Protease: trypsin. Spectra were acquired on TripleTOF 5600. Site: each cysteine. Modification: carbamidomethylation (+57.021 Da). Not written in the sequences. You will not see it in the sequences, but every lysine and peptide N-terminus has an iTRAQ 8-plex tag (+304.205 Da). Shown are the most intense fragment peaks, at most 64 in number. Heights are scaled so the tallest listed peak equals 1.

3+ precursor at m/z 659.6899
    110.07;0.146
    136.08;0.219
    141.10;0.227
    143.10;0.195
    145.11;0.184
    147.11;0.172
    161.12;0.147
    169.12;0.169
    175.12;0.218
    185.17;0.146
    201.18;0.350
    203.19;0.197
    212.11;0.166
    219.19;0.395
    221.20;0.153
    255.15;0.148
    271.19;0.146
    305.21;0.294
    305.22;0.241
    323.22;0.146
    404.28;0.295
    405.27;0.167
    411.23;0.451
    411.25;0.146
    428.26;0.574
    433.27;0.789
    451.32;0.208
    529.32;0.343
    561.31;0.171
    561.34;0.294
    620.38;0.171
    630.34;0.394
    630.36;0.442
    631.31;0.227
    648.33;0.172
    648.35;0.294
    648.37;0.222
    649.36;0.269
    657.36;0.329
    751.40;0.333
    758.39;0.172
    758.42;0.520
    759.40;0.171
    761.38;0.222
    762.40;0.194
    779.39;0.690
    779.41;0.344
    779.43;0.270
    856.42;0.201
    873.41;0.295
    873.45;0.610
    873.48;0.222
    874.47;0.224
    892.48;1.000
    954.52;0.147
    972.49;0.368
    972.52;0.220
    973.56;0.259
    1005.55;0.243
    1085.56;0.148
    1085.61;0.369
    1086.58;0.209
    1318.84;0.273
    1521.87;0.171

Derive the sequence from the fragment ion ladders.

In neutral form, the 3+ precursor at m/z 659.6899 has a mass of 1976.048 Da.

y series (read from the C-terminus; start 19.018, water plus a proton):
y1 175.12: +156.10 = R
y 428.26: +253.14 = a gap, perhaps P + R
y 529.32: +101.06 = T
y 657.36: +128.04 = Q
y 758.42: +101.06 = T
y 873.45: +115.03 = D
y 972.52: +99.07 = V
y 1085.61: +113.09 = L/I
Remainder from the last y ion to MH+: 891.45 = a gap of unknown composition

b series from the N-terminal end, starting value H+ (1.007):
b1 433.27: +432.26 = Q with the terminal +304.21
b2 561.34: +128.07 = Q
b3 648.37: +87.03 = S
b4 779.41: +131.04 = M
b5 892.48: +113.07 = L/I
b6 1005.55: +113.07 = L/I

Reading, N- to C-terminus: QQSMLLVDTQT[253.14]R (unresolved stretches are given as masses). Each L may be isoleucine.

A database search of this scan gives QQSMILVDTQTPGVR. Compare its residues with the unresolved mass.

253.14 = PGV (calculated 253.143)
The whole peptide comes to 1976.067 Da, against 1976.048 measured.

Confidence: secure, 99%
Assignments: {"175.12": "y1", "428.26": "y4", "529.32": "y5", "657.36": "y6", "758.42": "y7", "873.45": "y8", "972.52": "y9", "1085.61": "y10", "433.27": "b1", "561.34": "b2", "648.37": "b3", "779.41": "b4", "892.48": "b5", "1005.55": "b6", "411.23": "y4-NH3", "856.42": "y8-NH3", "954.52": "y9-H2O", "630.36": "b3-H2O", "761.38": "b4-H2O", "874.47": "b5-H2O", "620.38": "a3", "305.22": "whole tag"}